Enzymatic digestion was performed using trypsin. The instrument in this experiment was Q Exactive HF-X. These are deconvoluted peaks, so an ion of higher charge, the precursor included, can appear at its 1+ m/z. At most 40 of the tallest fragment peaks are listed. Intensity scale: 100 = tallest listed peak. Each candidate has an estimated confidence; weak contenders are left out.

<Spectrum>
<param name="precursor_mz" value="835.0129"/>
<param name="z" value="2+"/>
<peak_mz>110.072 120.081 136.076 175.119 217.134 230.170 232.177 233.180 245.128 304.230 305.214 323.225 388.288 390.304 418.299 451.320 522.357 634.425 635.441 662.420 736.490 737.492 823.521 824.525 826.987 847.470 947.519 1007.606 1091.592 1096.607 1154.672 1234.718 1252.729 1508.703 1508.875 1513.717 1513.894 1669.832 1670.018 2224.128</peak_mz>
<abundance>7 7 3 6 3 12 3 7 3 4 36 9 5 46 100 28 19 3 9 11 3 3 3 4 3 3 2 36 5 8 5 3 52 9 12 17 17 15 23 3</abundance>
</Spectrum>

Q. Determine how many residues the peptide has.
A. Peptide length = 10 residues.

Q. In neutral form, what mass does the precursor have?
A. Applying (m/z − 1.00728) × 2 yields 1668.011 Da.

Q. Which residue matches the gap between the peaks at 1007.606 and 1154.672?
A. The peaks are 147.066 apart, matching phenylalanine (F) with residue mass 147.068.

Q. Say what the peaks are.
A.
- y1+, 451.320
- y2+, 522.357
- y3+, 635.441
- y4+, 736.490
- y5+, 823.521
- y7+, 1007.606
- y8+, 1154.672
- b1+, 418.299
- b3+, 662.420
- a1+, 390.304
- a3+, 634.425
- int. PF-CO, 217.134
- int. PF, 245.128
- imm(F), 120.081
- intact tag, 305.214

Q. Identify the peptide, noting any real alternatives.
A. [+304.2071]-IPFPSSTLAK[+304.2071] (very strong, 99%)

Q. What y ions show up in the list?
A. y1, y2, y3, y4, y5, y7 and y8.

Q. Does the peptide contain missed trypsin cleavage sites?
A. Missed cleavages: none.

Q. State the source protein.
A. L antigen family member 3 (LAGE3, A0A9F5MT47), residues 14 to 23.